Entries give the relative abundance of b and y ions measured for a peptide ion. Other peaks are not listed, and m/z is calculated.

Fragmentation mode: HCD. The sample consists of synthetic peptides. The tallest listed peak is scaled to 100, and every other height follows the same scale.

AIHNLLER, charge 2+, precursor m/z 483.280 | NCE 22
175.119 7 y1
185.128 4 b2
304.162 2 y2
322.187 13 b3
391.219 100 y6++
417.246 4 y3
436.230 3 b4
447.761 6 y7++
530.330 5 y4
644.373 20 y5
662.398 1 b6
781.432 16 y6
791.441 3 b7

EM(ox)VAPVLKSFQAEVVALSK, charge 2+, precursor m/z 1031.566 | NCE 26
376.154 25 b3
418.266 25 y4
447.191 50 b4
808.475 75 y15++
843.993 75 y16++
858.455 25 b16++
1178.642 50 y11
1306.737 25 y12
1419.821 25 y13
1615.942 100 y15

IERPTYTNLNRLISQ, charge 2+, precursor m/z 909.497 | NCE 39
147.076 80 y1
234.108 43 y2
243.134 35 b2
399.235 84 b3
679.862 52 b11++
760.399 23 b6
788.434 21 y13++
836.462 22 b14++
957.548 23 y8
975.489 53 b8
1058.595 28 y9
1088.573 32 b9
1202.616 23 b10
1221.659 28 y10
1322.706 23 y11
1419.759 100 y12

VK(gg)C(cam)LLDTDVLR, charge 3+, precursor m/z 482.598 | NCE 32
175.119 16 y1
251.626 2 b3++
288.203 16 y2
302.177 3 y5++
308.168 2 b4++
342.214 8 b2
364.710 1 b5++
387.271 44 y3
502.244 13 b3
502.298 39 y4
603.346 55 y5
615.328 53 b4
718.373 100 y6
728.412 7 b5
831.457 8 y7
843.439 3 b6

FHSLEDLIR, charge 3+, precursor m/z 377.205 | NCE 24
175.119 51 y1
201.147 12 y3++
285.135 47 b2
288.203 100 y2
365.164 7 b6++
372.167 32 b3
401.287 52 y3
485.251 23 b4
516.314 79 y4
614.293 16 b5
729.320 25 b6